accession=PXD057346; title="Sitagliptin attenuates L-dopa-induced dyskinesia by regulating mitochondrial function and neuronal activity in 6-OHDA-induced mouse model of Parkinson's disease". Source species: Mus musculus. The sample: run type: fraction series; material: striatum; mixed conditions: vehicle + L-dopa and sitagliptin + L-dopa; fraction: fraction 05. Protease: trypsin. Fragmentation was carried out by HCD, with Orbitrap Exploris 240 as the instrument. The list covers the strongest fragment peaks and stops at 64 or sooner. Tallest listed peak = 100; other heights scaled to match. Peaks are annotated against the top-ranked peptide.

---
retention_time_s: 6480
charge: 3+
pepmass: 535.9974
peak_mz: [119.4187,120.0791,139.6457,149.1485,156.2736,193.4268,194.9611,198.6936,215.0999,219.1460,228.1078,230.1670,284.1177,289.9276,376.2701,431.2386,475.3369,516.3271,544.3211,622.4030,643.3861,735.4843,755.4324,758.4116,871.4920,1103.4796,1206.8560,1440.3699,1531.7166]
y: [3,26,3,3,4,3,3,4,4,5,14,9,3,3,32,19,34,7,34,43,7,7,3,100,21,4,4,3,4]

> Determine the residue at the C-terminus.
K, lysine.

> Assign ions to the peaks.
b(5) at 758.4116 | y(3) at 622.4030 | y(2) at 475.3369 | b(3) at 544.3211 | y(1) at 376.2701 | imm(F) at 120.0791 | b(6) at 871.4920 | b(2) at 431.2386 | cleaved tag at 230.1670 | a(3) at 516.3271 | y(4) at 735.4843 | b(4) at 643.3861 | int VD at 215.0999

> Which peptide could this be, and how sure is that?
[TMT6plex]-SNIVDLLFVK[TMT6plex]
Probability correct: 0.99

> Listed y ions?
y1, y2, y3 and y4.

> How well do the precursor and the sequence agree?
The m/z calculates to 536.0042, so the error is -12.7 ppm.

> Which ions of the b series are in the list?
b2, b3, b4, b5 and b6.

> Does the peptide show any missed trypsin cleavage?
No missed sites.